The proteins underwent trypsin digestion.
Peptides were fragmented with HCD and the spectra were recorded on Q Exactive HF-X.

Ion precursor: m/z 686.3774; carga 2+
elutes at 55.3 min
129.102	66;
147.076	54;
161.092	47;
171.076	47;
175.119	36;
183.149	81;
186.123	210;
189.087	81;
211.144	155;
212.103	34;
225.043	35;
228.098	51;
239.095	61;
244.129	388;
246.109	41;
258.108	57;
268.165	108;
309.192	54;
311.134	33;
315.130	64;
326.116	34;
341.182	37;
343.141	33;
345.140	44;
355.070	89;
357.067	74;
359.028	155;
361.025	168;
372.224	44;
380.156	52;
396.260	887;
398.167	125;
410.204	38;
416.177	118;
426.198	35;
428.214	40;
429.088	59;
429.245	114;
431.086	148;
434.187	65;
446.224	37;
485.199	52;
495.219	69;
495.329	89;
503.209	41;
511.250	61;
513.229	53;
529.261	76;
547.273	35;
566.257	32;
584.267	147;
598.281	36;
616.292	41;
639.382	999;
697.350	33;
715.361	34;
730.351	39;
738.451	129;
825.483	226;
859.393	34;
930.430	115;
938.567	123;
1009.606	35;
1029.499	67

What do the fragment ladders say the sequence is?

The precursor, m/z 686.3774 with charge state 2+, has neutral mass 1370.740 Da.

From a start of water plus a proton (19.018), the y ions read from the C-terminal end:
y1 147.076: +128.058 = Q
y2 244.129: +97.053 = P
y3 372.224: +128.095 = K
y4 429.245: +57.021 = G
y6 639.382: +210.137 = a gap consistent with L/I + P
y7 738.451: +99.069 = V
y8 825.483: +87.032 = S
y9 938.567: +113.084 = L/I
y10 1009.606: +71.039 = A
Intact peptide (MH+) less the final y ion: 362.14 = a gap that this step does not resolve

b series read N-terminus first; origin at a proton (1.007):
b2 189.087: +188.080 = a gap consistent with G + M, or S + T
b ion 434.187: +245.100 = a gap consistent with M + N
b ion 547.273: +113.086 = L/I

From b 189.087, y 1009.606 and the neutral mass: 174.06 = possibly S + S

So far the sequence reads (188.080 Da)(174.06 Da)ALSV(210.137 Da)GKPQ, with masses in place of the unread parts. Any L could be I.

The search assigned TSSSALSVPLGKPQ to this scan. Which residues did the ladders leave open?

TS accounts for the 188.080 gap (calc. 188.080).
SS accounts for the 174.06 gap (calc. 174.064).
PL accounts for the 210.137 gap (calc. 210.137).
Calculated mass 1370.741 Da; observed 1370.740 Da.

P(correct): 0.99
Peak assignments: y1+ (147.076), a2+ (161.092), b2-H2O+ (171.076), int(PL-CO) (183.149), int(GK) (186.123), b2+ (189.087), int(PL) (211.144), int(SSA-H2O) (228.098), y2+ (244.129), int(SSA) (246.109), b3-H2O+ (258.108), int(PLG) (268.165), b4-H2O+ (345.140), y3+ (372.224), int(PLGK) (396.260), b5-H2O+ (416.177), y4+ (429.245), b5+ (434.187), b6-H2O+ (529.261), b6+ (547.273), b7-H2O+ (616.292), y6+ (639.382), b8-H2O+ (715.361), y7+ (738.451), y8+ (825.483), y9+ (938.567), y10+ (1009.606)